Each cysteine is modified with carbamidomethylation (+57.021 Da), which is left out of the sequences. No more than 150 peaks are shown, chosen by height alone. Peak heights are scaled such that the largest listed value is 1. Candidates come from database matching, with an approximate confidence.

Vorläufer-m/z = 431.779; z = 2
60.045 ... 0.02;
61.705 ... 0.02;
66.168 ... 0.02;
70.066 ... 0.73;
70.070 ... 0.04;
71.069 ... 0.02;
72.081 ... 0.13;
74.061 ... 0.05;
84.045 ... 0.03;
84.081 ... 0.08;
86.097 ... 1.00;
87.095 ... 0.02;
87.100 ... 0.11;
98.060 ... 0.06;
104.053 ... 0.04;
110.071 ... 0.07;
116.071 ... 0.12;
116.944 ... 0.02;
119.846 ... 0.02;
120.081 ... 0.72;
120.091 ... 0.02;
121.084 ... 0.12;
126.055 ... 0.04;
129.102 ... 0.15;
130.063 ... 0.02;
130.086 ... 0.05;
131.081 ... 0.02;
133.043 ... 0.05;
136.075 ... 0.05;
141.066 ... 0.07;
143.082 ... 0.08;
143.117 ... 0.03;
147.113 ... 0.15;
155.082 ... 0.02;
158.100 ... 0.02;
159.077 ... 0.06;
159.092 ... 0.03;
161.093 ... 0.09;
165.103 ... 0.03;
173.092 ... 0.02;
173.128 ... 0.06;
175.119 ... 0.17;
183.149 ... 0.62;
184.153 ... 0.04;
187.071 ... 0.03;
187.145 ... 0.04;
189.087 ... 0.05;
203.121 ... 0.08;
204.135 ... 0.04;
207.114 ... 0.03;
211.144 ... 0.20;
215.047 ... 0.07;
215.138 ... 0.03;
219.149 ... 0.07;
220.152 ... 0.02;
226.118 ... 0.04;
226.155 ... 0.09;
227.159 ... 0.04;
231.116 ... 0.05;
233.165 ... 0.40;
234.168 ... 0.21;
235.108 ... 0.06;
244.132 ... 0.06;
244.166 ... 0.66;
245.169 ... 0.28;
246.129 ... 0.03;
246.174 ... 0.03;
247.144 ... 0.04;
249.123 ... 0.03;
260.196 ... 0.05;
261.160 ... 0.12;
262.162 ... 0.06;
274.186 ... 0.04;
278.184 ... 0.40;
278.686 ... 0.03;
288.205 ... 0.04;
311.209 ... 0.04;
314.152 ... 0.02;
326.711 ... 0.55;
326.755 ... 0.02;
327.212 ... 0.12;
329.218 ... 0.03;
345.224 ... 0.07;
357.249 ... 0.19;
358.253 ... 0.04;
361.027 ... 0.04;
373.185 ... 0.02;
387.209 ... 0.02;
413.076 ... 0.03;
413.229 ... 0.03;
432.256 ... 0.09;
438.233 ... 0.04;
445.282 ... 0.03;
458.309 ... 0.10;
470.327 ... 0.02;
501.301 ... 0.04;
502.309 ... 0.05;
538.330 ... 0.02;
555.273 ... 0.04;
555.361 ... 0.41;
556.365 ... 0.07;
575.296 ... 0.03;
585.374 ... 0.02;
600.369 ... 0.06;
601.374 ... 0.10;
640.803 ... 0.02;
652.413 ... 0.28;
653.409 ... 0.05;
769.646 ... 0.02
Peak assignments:
m/z 70.066: Imm-P
m/z 71.069: Imm-P isotope
m/z 72.081: Imm-V
m/z 86.097: Imm-L/I
m/z 87.100: Imm-L/I isotope
m/z 175.119: y1
m/z 183.149: a2
m/z 184.153: a2 isotope
m/z 211.144: b2
m/z 274.186: y2
m/z 278.184: y5++
m/z 278.686: y5++ isotope
m/z 326.711: y6++
m/z 327.212: y3-H2O
m/z 345.224: y3
m/z 458.309: y4
m/z 538.330: y5-NH3
m/z 555.361: y5
m/z 556.365: y5 isotope
m/z 652.413: y6
Proposed sequence: PLPPLAVR
Probability correct: 0.99
Other contenders: nothing close
PTMs: none; Share of listed intensity explained: 45%; Protein's organism: Mus musculus; Observed mass: 861.543 Da; Residues the ladder does not order: P1-L2

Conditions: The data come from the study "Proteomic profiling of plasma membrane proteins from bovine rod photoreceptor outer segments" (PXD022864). Organisms in this study: Bos taurus and Mus musculus. The sample: material: retina serial section; section number: 3. Proteins were subjected to digestion with trypsin. MS2 spectra: HCD, acquired on Q Exactive HF.